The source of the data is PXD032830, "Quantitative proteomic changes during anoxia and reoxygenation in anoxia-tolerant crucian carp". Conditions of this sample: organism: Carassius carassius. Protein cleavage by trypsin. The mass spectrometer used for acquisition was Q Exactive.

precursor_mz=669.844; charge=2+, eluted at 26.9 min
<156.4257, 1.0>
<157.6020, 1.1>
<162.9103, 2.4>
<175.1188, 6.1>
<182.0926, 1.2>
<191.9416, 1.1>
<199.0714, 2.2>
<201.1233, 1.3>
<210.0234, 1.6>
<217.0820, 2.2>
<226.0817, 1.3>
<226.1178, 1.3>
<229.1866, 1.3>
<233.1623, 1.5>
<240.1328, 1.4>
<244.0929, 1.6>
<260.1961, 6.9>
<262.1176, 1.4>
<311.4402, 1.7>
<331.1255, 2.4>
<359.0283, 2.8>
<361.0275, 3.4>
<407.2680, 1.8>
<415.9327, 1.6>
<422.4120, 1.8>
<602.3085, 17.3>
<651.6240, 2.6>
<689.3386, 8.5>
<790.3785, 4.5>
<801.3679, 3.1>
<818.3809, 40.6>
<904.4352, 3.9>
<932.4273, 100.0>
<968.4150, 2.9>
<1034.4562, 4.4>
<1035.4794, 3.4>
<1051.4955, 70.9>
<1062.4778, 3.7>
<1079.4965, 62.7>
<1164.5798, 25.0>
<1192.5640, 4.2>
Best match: RLC[Carbamidomethyl]TASENFIK [very high]
Modified residues: carbamidomethylation on C3 | Elemental formula: C57H95N17O18S | Monoisotopic mass: 1337.6762 Da | Share of listed intensity explained: 88% | Backbone bonds with an ion: 6 of 10 | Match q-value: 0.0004 | Neutral mass: 1337.673 Da | Residues the ladder does not order: R1-A5
Marked peaks:
m/z 932.4273: b8
m/z 1051.4955: y9-H2O
m/z 1079.4965: b9
m/z 818.3809: b7
m/z 1164.5798: y10-H2O
m/z 602.3085: b5
m/z 689.3386: b6
m/z 260.1961: y2
m/z 1192.5640: b10
m/z 904.4352: a8
m/z 1062.4778: b9-NH3
m/z 801.3679: b7-NH3
m/z 331.1255: internal SEN
m/z 217.0820: internal SE
m/z 199.0714: internal SE-H2O
m/z 407.2680: y3
m/z 244.0929: internal EN
m/z 262.1176: internal NF
m/z 226.0817: internal EN-H2O